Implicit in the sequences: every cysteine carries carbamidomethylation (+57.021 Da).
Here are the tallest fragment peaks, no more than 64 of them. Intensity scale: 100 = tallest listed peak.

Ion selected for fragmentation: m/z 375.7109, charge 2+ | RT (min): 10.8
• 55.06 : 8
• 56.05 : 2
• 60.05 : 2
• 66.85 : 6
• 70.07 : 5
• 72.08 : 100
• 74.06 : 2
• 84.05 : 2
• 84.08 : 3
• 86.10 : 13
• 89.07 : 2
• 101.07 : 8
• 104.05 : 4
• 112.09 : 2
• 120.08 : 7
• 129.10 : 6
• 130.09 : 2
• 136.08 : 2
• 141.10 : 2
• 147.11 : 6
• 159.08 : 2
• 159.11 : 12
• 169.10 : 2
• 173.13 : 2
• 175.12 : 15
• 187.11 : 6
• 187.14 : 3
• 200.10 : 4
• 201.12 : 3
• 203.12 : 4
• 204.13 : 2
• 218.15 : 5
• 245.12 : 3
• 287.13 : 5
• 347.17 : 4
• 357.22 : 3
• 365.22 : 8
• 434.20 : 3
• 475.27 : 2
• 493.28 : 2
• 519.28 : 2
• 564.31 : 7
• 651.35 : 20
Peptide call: VSAQFAK
Confidence: secure, 99%
Chemical formula: C34H55N9O10 | Monoisotopic mass: 749.4072 Da | Precursor error: +0.1 ppm | Backbone bonds with an ion: 6 of 6 | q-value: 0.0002 | From protein: Mce family protein (MXAN_3719, Q1D618) | Location: 390-396 | Taxon: Myxococcus xanthus | Neutral mass: 749.407 Da | Residues whose order the peaks leave open: none
Ions assigned:
| m/z | ion |
|---|---|
| 72.08 | imm V |
| 651.35 | y6 |
| 159.11 | a2 |
| 101.07 | imm Q |
| 365.22 | y3 |
| 564.31 | y5 |
| 120.08 | imm F |
| 129.10 | y1-18 |
| 187.11 | b2 |
| 147.11 | y1 |
| 287.13 | internal SAQ |
| 218.15 | y2 |
| 200.10 | internal AQ |
| 347.17 | internal AQF |
| 84.08 | imm K-17 |
| 434.20 | internal SAQF |
| 201.12 | y2-17 |
| 159.08 | internal SA |
| 130.09 | y1-17 |
| 169.10 | b2-18 |
| 60.05 | imm S |
| 84.05 | imm Q-17 |
| 475.27 | y4-18 |
| 493.28 | y4 |

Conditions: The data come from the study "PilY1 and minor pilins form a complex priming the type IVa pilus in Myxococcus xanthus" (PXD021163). The sample derives from Myxococcus xanthus DK 1622. Sample details: strain: DK1622 derivative. The protein sample was treated with trypsin for digestion. Acquisition was done on Q Exactive.